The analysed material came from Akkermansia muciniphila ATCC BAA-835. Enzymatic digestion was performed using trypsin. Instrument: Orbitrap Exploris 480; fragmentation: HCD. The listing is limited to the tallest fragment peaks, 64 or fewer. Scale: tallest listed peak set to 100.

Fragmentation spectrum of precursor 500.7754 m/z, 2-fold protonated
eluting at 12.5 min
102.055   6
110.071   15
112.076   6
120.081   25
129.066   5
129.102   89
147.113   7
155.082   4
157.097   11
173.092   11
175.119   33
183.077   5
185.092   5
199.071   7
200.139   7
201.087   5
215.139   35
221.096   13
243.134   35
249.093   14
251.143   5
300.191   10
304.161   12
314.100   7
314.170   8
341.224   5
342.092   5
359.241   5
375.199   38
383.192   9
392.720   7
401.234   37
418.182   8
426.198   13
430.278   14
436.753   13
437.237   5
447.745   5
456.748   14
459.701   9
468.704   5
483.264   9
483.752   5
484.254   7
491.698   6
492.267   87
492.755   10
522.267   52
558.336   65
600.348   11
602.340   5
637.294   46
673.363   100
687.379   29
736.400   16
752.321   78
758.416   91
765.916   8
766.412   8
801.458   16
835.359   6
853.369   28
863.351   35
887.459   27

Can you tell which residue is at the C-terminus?
R (arginine).

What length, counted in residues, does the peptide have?
The peptide has 10 residues.

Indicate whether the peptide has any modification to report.
Nope.

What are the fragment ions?
175.119 is y1 +R | 251.143 is y5^2 | 600.348 is y6 +V | 687.379 is y7 +S | 758.416 is y8 +A | 887.459 is y9 +E | 243.134 is b2 +IE | 314.170 is b3 +A | 483.264 is y5-H2O | 484.254 is y5-NH3 | 383.192 is b4-H2O | 215.139 is a2 | 492.267 is parent-NH3^2 | 102.055 is imm. E

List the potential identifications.
IEASVPAGTR, very strong, 99%
Looks chimeric with: M(ox)TDDFAER [z=2] - 304.161 is y2 | 375.199 is y3 | 522.267 is y4 | 637.294 is y5 | 752.321 is y6 | 853.369 is y7